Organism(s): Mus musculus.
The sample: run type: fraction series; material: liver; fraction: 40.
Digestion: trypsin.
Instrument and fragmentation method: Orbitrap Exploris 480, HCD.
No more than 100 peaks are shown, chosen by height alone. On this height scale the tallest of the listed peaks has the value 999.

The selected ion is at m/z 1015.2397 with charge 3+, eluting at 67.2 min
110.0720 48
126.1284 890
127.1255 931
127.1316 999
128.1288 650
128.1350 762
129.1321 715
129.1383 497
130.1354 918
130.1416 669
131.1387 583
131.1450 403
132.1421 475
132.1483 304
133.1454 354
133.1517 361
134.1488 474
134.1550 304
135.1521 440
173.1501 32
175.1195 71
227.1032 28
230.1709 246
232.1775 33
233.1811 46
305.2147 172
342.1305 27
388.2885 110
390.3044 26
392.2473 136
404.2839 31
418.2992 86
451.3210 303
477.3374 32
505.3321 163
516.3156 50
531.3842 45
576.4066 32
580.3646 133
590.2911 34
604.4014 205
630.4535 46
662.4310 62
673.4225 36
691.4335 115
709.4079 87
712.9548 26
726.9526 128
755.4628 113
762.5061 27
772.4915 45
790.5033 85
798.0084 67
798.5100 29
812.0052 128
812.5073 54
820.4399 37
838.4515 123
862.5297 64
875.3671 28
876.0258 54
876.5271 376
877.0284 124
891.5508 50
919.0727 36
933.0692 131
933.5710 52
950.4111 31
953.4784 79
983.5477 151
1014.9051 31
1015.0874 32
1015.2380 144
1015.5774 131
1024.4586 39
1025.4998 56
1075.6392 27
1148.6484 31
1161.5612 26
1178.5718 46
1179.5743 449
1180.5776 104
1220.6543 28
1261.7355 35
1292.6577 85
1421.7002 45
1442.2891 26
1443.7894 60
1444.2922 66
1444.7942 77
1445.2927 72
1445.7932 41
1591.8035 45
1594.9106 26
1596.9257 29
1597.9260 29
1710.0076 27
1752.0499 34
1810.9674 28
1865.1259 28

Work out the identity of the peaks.
| m/z | ion |
|---|---|
| 127.1316 | reporter |
| 127.1255 | reporter |
| 130.1354 | reporter |
| 126.1284 | reporter |
| 128.1350 | reporter |
| 129.1321 | reporter |
| 130.1416 | reporter |
| 128.1288 | reporter |
| 131.1387 | reporter |
| 129.1383 | reporter |
| 132.1421 | reporter |
| 134.1488 | reporter |
| 1179.5743 | y7 |
| 135.1521 | reporter |
| 131.1450 | reporter |
| 876.5271 | b11++ |
| 133.1517 | reporter |
| 133.1454 | reporter |
| 132.1483 | reporter |
| 134.1550 | reporter |
| 451.3210 | y1 |
| 604.4014 | b3 |
| 305.2147 | cleaved tag |
| 505.3321 | b2 |
| 1015.2380 | precursor+++ |
| 392.2473 | b1 |
| 580.3646 | y2 |
| 1015.5774 | precursor+++ M+1 |
| 933.0692 | b12++ |
| 812.0052 | b10++ |
| 726.9526 | b8++ |
| 877.0284 | b11++ M+1 |
| 838.4515 | y4 |
| 691.4335 | b4 |
| 755.4628 | b9++ |
| 1180.5776 | y7 M+1 |
| 709.4079 | y3 |
| 1292.6577 | y8 |
| 790.5033 | b5 |
| 953.4784 | y5 |
| 662.4310 | b7++ |
| 812.5073 | b10++ M+1 |
| 933.5710 | b12++ M+1 |
| 891.5508 | b6 |
| 772.4915 | b5-H2O |
| 1421.7002 | y9 |
| 1591.8035 | y11 |
| 820.4399 | y4-H2O |
| 673.4225 | b4-H2O |
| 1752.0499 | b11 |
| 590.2911 | y7++ |
| 576.4066 | a3 |
| 477.3374 | a2 |
| 1220.6543 | y16++ |
| 227.1032 | internal PE |
| 1865.1259 | b12 |
| 762.5061 | a5 |
| 342.1305 | internal PED |
| 1161.5612 | y7-H2O |

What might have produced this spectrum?
[+304.2071]-SLVSVTK[+304.2071]EGLELPEDEEEK[+304.2071] 0.99

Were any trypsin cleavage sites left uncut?
Yes; the enzyme missed 1, after K7.

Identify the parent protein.
Heat shock protein HSP 90-beta (Hsp90ab1, P11499), residues 532 to 550.

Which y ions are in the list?
y1, y2, y3, y4, y5, y7, y8, y9, y11 and y16.